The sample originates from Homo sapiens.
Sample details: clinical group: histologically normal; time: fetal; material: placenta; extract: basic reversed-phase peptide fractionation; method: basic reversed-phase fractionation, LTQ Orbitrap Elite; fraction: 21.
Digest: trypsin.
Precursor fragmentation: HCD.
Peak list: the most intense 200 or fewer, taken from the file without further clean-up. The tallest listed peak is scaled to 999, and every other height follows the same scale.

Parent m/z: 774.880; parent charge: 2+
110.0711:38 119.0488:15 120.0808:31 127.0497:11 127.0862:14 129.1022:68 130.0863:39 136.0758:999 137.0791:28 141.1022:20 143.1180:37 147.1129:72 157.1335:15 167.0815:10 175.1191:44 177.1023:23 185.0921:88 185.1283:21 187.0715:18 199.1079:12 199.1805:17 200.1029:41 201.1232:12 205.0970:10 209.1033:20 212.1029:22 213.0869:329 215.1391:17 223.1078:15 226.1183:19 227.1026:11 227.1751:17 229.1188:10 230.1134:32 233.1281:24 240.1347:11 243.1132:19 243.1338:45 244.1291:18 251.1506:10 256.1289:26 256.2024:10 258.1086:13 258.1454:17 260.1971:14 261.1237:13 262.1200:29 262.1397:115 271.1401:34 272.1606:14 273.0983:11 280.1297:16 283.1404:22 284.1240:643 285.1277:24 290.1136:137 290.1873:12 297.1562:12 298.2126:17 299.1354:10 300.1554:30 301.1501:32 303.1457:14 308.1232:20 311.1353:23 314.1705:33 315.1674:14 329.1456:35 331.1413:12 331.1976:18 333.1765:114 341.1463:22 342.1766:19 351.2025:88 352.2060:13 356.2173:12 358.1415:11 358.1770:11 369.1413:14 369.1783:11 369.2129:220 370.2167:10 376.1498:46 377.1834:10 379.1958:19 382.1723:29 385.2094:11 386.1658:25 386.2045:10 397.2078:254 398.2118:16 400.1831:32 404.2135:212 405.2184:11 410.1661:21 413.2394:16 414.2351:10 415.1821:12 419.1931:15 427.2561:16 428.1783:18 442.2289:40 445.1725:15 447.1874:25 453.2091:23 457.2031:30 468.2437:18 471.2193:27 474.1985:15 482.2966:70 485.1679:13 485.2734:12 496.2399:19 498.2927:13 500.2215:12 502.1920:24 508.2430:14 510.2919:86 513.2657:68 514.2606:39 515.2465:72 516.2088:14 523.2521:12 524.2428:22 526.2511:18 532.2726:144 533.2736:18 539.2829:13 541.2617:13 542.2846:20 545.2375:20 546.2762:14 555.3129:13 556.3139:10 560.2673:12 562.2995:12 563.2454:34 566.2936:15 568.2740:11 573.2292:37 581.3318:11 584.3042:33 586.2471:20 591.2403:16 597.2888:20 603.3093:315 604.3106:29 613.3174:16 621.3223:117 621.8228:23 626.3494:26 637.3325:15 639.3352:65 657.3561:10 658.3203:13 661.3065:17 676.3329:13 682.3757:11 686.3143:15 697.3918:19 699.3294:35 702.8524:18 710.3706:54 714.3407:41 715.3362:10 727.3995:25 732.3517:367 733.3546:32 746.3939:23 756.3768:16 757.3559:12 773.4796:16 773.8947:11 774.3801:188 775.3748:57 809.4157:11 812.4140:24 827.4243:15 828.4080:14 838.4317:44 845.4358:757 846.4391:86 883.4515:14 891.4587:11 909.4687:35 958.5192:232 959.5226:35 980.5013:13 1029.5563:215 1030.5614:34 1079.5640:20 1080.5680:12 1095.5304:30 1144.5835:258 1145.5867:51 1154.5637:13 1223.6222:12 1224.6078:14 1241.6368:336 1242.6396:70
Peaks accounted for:
y1 +K 147.1129
y2 +D 262.1397
y3 +A 333.1765
y4 +A 404.2135
y5 +Q 532.2726
y6 +A 603.3093
y7 +Q[+0.9840] 732.3517
y8 +L 845.4358
y9 +I 958.5192
y10 +A 1029.5563
y11 +D 1144.5835
y12 +P 1241.6368
y12++ 621.3223
y13++ +Y 702.8524
b3 +GSY 308.1232
b6 +PDA 591.2403
y1-H2O 129.1022
y1-NH3 130.0863
y2-H2O 244.1291
y3-H2O 315.1674
y4-H2O 386.2045
y5-H2O 514.2606
y5-NH3 515.2465
y7-H2O 714.3407
y8-H2O 827.4243
y8-NH3 828.4080
y12-H2O 1223.6222
y12-NH3 1224.6078
b2-H2O 127.0497
b3-H2O 290.1136
b5-H2O 502.1920
b6-H2O 573.2292
b7-H2O 686.3143
a3 280.1297
a6 563.2454
internal AI-CO 157.1335
internal PD-CO 185.0921
internal AI 185.1283
internal DA 187.0715
internal IL-CO 199.1805
internal AQ 200.1029
internal PD 213.0869
internal LQ[+0.9840]-CO 215.1391
internal IL 227.1751
internal YP-CO 233.1281
internal LQ[+0.9840] 243.1338
internal AAD 258.1086
internal YP 261.1237
internal AQA 271.1401
internal PDA 284.1240
internal AIL 298.2126
internal DAI 300.1554
internal LQ[+0.9840]A 314.1705
internal Q[+0.9840]AQ 329.1456
internal AQAA 342.1766
internal ILQ[+0.9840] 356.2173
internal YPD 376.1498
internal QAAD 386.1658
internal PDAI 397.2078
internal Q[+0.9840]AQA 400.1831
internal DAIL 413.2394
internal AILQ[+0.9840] 427.2561
internal LQ[+0.9840]AQ 442.2289
internal YPDA 447.1874
internal PDAIL 510.2919
internal PDAILQ[+0.9840] 639.3352
imm(Y) 136.0758
imm(Y) isotope 137.0791
internal PDA isotope 285.1277
internal PDAI isotope 398.2118
y4 isotope 405.2184
y5 isotope 533.2736
y6 isotope 604.3106
y12++ isotope 621.8228
y7 isotope 733.3546
y8 isotope 846.4391
y9 isotope 959.5226
y10 isotope 1030.5614
y11 isotope 1145.5867
y12 isotope 1242.6396
Proposed peptide: GSYPDAILQ[+0.9840]AQAADK - 0.99
Mods: deamidation on Q9
Chemical formula: C67H105N17O25
Calculated monoisotopic mass: 1547.7468 Da
Share of listed intensity explained: 73%
Cleavages seen: 13 of 14
Protein: Plasminogen activator inhibitor 2 (SERPINB2, P05120)